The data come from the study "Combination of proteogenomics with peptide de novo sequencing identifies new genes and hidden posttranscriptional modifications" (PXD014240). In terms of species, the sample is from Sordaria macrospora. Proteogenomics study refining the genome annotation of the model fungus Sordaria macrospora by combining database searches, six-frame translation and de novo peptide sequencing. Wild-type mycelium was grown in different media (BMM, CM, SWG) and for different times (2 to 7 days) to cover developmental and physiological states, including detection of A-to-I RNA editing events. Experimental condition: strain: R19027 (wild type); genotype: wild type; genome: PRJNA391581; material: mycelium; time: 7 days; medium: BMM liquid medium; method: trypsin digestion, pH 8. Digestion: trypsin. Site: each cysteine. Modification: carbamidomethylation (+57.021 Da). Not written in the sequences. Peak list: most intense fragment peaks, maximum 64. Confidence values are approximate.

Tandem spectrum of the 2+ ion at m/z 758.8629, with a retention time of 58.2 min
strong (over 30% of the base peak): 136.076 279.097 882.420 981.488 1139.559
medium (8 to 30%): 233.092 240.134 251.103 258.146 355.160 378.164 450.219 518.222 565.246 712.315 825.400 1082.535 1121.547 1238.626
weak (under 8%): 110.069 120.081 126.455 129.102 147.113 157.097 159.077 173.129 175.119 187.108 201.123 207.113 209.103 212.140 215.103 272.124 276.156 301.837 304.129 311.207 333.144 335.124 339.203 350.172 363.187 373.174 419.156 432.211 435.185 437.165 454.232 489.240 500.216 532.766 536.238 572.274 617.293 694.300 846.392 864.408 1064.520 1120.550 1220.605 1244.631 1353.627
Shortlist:
* YDVGTVGLFDSSEK: secure
Formula: C67H101N15O25
Theoretical neutral mass: 1515.7093 Da
Precursor mass error: +1.3 ppm
Cleavages seen: 12 of 13
Organism: Sordaria macrospora
Order not fixed by the main ion series: Y1-D2
Fragment matches: Imm-F = 120.081 | y1-H2O = 129.102 | Imm-Y = 136.076 | y1 = 147.113 | internal VG = 157.097 | internal GT = 159.077 | internal TV-CO = 173.129 | internal DV-CO = 187.108 | internal TV = 201.123 | internal DV = 215.103 | a2 = 251.103 | y2-H2O = 258.146 | internal DVG = 272.124 | y2 = 276.156 | b2 = 279.097 | a3 = 350.172 | y3 = 363.187 | internal DVGT = 373.174 | b3 = 378.164 | y4-H2O = 432.211 | b4 = 435.185 | internal FDSS = 437.165 | y4 = 450.219 | b5-H2O = 518.222 | y10-H2O++ = 532.766 | b5 = 536.238 | y5 = 565.246 | b6-H2O = 617.293 | y6-H2O = 694.300 | y6 = 712.315 | y7 = 825.400 | y8-H2O = 864.408 | y8 = 882.420 | y9 = 981.488 | y10-H2O = 1064.520 | y10 = 1082.535 | y11-H2O = 1121.547 | y11 = 1139.559 | y12-H2O = 1220.605 | y12 = 1238.626